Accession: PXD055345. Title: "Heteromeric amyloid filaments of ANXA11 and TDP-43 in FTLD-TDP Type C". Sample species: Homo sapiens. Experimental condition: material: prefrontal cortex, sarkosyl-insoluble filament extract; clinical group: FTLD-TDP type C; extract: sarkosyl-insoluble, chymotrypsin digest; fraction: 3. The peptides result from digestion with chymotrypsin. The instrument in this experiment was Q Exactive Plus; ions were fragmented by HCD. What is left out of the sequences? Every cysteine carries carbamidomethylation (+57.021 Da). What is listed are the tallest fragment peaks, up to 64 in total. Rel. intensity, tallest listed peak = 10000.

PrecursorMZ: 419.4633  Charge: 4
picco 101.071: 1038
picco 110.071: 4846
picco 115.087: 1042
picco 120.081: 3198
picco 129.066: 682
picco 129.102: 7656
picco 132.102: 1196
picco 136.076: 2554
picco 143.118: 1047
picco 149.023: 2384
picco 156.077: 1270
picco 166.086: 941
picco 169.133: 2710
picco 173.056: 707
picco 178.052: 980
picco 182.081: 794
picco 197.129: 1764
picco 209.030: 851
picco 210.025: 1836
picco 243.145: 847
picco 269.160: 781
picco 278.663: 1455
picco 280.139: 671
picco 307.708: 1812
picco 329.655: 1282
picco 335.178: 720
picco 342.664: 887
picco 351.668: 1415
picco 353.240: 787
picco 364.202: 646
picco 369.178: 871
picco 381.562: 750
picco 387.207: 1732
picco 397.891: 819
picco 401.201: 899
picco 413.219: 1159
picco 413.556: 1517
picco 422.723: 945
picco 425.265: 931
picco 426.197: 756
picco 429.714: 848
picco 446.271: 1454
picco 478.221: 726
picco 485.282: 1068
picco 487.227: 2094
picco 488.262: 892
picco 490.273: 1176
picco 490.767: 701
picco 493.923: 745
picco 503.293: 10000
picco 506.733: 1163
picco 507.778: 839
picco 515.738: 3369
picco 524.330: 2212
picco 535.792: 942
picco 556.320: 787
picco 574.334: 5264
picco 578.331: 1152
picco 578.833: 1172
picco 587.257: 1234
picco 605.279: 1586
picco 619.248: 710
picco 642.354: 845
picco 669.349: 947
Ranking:
1) GAHHTTPVGDGAAGTRGL (secure)
Modifications: none
Molecular formula: C69H111N25O24
Theoretical neutral mass: 1673.8234 Da
Bonds covered: 11 of 17
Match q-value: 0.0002
Protein: Transmembrane protein 41B (TMEM41B, Q5BJD5)
Organism: Homo sapiens
Neutral mass: 1673.824 Da
Interpreted peaks: a2 101.071, H immonium 110.071, b2 129.066, y1 132.102, internal PV-CO 169.133, internal GD 173.056, internal PV 197.129, y5-H2O++ 243.145, y6-H2O++ 278.663, b7-H2O++ 342.664, b7++ 351.668, internal PVGD 369.178, b8++ 401.201, internal PVGDG 426.197, b9++ 429.714, y4 446.271, b10-H2O++ 478.221, y5-H2O 485.282, b10++ 487.227, y5 503.293, b11-H2O++ 506.733, b11++ 515.738, y6-H2O 556.320, y6 574.334, b6 605.279